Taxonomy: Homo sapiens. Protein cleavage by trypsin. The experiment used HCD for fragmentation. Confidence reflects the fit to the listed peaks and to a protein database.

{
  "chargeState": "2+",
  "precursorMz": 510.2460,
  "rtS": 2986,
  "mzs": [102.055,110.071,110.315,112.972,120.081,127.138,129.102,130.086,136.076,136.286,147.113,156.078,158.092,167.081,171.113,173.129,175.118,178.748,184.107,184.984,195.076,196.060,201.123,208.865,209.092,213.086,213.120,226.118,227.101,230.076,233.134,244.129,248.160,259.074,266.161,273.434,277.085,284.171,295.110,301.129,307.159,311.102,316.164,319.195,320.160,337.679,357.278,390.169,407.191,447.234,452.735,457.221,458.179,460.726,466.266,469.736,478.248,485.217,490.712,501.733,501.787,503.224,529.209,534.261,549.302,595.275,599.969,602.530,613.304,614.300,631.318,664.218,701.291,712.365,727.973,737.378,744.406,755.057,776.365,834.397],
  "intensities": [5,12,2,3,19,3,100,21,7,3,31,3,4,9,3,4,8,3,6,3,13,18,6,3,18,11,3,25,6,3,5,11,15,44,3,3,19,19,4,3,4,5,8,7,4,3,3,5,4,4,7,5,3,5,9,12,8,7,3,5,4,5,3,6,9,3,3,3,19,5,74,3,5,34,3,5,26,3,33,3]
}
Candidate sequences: {"DKYM(+15.99)FATK": "99%"}
PTMs: oxidation on M4 | Elemental formula: C46H70N10O14S | Calculated mass: 1018.4794 Da | Bond coverage: 7 of 7 | Protein: Sortilin-related receptor (SORL1, Q92673) | Position in protein: 304-311 | Taxon: Homo sapiens
Fragment ions:
120.081  imm F
129.102  y1-H2O
130.086  y1-NH3
136.076  imm Y
147.113  y1
226.118  b2-H2O
227.101  b2-NH3
244.129  b2
248.160  y2
307.159  y5(2+)
319.195  y3
320.160  int. FAT
390.169  b3-NH3
407.191  b3
452.735  y7(2+)
466.266  y4
478.248  parent-CH4SO(2+)
501.733  parent-NH3(2+)
529.209  int. YM(+15.99)FA
549.302  y5-CH4SO
613.304  y5
701.291  b5
712.365  y6-CH4SO
776.365  y6